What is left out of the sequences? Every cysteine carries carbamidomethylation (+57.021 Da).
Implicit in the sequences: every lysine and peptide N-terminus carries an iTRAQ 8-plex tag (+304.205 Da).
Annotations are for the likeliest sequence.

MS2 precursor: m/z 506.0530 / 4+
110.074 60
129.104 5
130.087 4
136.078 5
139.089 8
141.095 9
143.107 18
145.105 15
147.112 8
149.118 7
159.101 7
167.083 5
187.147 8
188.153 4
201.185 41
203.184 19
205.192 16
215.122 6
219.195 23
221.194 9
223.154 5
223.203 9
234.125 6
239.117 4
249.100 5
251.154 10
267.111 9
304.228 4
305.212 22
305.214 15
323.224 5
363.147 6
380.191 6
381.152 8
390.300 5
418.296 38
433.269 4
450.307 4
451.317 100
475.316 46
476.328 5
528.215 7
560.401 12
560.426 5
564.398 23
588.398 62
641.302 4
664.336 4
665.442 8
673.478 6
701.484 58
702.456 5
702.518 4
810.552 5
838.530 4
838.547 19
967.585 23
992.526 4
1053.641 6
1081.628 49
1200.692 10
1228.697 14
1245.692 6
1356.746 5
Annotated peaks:
* 249.100 = int HE-H2O
* 267.111 = int HE
* 305.212 = whole tag
* 380.191 = int LHE
* 381.152 = int HEN
* 390.300 = a1
* 418.296 = b1
* 451.317 = y1
* 475.316 = b2
* 528.215 = int HENF
* 560.401 = a3
* 564.398 = y2
* 588.398 = b3
* 665.442 = y3
* 701.484 = b4
* 810.552 = a5
* 838.547 = b5
* 967.585 = b6
* 1081.628 = b7
* 1228.697 = b8
* 1356.746 = b9
Assignment: IGILHENFQTLK
ID confidence: 99%
Close rivals: none in contention
Chemical formula: C79[13C]14H153N23[15N]2O24
Monoisotopic mass: 2020.1931 Da
Intensity explained: 56%
Bonds covered: 11 of 11
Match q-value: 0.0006
Protein: Dynein light intermediate chain (DYNC1LI1, A0ABI7WZB2)

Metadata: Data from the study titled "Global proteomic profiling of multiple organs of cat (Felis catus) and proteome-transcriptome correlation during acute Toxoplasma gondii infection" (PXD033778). Sampled organism(s): Felis catus. Sample details: time: 7 days post-infection. Protease for the digest: trypsin. Source instrument: TripleTOF 5600.